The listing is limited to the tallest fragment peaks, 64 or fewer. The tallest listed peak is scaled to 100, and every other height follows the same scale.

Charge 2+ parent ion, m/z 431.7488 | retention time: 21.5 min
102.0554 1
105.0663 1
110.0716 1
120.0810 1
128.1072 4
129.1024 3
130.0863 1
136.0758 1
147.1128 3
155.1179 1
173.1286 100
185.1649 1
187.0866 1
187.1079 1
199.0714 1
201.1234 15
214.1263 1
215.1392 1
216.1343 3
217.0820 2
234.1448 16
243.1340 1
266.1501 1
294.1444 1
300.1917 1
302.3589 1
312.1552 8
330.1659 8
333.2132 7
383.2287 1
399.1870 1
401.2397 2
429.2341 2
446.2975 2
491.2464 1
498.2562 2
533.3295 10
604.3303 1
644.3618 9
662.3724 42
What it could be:
1. SIESLVSK	almost certain, 99%
Elemental formula: C37H67N9O14
Calculated mass: 861.4807 Da
Precursor mass error: +2.7 ppm
Backbone bonds with an ion: 6 of 7
Measured neutral mass: 861.483 Da
Specificity: one end was not made by the enzyme
What each peak is:
m/z 147.1128: y1+
m/z 234.1448: y2+
m/z 333.2132: y3+
m/z 446.2975: y4+
m/z 533.3295: y5+
m/z 662.3724: y6+
m/z 201.1234: b2+
m/z 330.1659: b3+
m/z 129.1024: y1-H2O+
m/z 130.0863: y1-NH3+
m/z 216.1343: y2-H2O+
m/z 215.1392: y4-NH3++
m/z 644.3618: y6-H2O+
m/z 312.1552: b3-H2O+
m/z 399.1870: b4-H2O+
m/z 173.1286: a2+
m/z 187.1079: int. VS
m/z 199.0714: int. ES-H2O
m/z 217.0820: int. ES
m/z 243.1340: int. IE
m/z 300.1917: int. SLV
m/z 429.2341: int. ESLV
m/z 102.0554: immonium E

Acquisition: The specimen is from Legionella pneumophila. The peptides result from digestion with trypsin. Instrument and fragmentation method: Q Exactive, HCD.